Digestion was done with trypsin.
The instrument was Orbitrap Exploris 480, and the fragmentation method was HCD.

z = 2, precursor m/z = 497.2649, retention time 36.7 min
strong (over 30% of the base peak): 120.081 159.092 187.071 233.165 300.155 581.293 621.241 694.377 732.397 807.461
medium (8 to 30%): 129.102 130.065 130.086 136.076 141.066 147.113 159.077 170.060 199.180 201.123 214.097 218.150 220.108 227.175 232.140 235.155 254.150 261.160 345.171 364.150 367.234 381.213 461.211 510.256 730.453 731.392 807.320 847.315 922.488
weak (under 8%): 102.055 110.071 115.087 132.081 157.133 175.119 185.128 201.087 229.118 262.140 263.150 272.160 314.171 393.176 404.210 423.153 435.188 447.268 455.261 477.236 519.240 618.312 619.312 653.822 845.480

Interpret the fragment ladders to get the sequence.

Since the precursor at m/z 497.2649 has charge 2+, its neutral mass is 992.515 Da.

y ladder, read from the C-terminal end, beginning with water plus a proton (19.018):
y1 147.113: +128.095 = K
y2 218.150: +71.037 = A
y3 381.213: +163.063 = Y
y4 510.256: +129.043 = E
y5 581.293: +71.037 = A
y6 694.377: +113.084 = L/I
y7 807.461: +113.084 = L/I
y8 922.488: +115.027 = D
The last y ion falls 71.03 short of MH+, which corresponds to A

For the b series, read from the N-terminus and start from a proton (1.007):
b? 187.071: +186.064 = tentatively W, or A + D, or E + G, order unknown
b? 300.155: +113.084 = L/I

Answer: the peptide is ADLLAEYAK, with calculated mass 992.518 Da. The steps do not tell L from I, so the letters chosen there are not shown by the ladders.

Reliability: 0.99
Marked peaks: 147.113: y1, 218.150: y2, 381.213: y3, 510.256: y4, 581.293: y5, 694.377: y6, 807.461: y7, 922.488: y8, 187.071: b2, 300.155: b3, 129.102: y1-H2O, 130.086: y1-NH3, 201.123: y2-NH3, 159.077: a2, 272.160: a3, 157.133: int(LA-CO), 185.128: int(LA), 199.180: int(LL-CO), 201.087: int(AE), 227.175: int(LL), 229.118: int(DL), 314.171: int(LAE), 364.150: int(AEY), 435.188: int(AEYA), 477.236: int(LAEY), 102.055: Imm-E, 136.076: Imm-Y
Probably mixed in: FILVDAADK [z=2] - 261.160: b2, 262.140: y2, 404.210: y4, 519.240: y5, 618.312: y6, 731.392: y7